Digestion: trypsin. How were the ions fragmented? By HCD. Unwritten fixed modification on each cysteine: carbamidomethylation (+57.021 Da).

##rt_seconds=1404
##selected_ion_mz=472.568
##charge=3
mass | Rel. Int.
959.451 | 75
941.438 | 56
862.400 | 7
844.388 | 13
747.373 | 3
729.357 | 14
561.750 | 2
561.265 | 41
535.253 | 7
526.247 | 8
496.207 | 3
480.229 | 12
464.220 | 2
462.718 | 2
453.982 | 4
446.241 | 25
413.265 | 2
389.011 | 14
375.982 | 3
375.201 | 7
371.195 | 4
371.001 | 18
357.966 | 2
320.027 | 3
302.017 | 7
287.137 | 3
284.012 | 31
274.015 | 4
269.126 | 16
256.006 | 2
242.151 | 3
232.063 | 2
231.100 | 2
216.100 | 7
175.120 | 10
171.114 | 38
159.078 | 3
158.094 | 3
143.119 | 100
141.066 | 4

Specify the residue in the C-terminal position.
The residue is arginine (R).

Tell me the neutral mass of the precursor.
Multiplying (m/z − 1.00728) by 3 gives a neutral mass of 1414.682 Da.

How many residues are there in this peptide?
The peptide has 14 residues.

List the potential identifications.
{"AVASQPDSVDAAER": "very high, 99%"}

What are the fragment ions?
[(175.120, "y_1"), (375.201, "y_3"), (446.241, "y_4"), (561.265, "y_5"), (747.373, "y_7"), (862.400, "y_8"), (959.451, "y_9"), (480.229, "y_9^2+"), (171.114, "b_2"), (242.151, "b_3"), (158.094, "y_1-NH3"), (287.137, "y_2-NH3"), (729.357, "y_7-H2O"), (844.388, "y_8-H2O"), (941.438, "y_9-H2O"), (535.253, "y_10-H2O^2+"), (143.119, "a_2"), (141.066, "internal AS-H2O"), (159.078, "internal AS"), (216.100, "internal SQ")]

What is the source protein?
4'-phosphopantetheine phosphatase (PANK4, Q9NVE7), residues 463 to 476.